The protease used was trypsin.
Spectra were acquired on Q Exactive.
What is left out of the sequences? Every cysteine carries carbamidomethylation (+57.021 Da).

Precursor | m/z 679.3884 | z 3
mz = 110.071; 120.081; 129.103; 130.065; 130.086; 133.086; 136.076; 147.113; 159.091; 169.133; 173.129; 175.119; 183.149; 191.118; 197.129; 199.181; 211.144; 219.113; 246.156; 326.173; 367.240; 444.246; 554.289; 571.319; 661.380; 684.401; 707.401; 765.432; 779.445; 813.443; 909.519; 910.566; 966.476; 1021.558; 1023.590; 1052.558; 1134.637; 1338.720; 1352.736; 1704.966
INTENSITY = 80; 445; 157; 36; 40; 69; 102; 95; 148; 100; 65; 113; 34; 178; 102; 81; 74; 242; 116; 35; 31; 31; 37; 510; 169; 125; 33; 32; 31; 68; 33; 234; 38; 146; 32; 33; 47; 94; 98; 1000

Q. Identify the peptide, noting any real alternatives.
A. {"FALPLRPVESLEIPVEAR": "99%"}

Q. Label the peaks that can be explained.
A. 1704.966 [y15] | 571.319 [y5] | 120.081 [F immonium] | 219.113 [b2] | 191.118 [a2] | 684.401 [y6] | 246.156 [y2] | 175.119 [y1] | 197.129 [PV internal] | 169.133 [PV-CO internal] | 1352.736 [b12] | 1338.720 [y12] | 211.144 [LP internal] | 813.443 [y7] | 554.289 [y5-NH3] | 183.149 [LP-CO internal] | 909.519 [y16++] | 1023.590 [b9]

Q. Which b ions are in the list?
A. b2, b9 and b12.

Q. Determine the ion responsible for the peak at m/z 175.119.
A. m/z 175.119, ion y1, the last residue (R), charge 1+.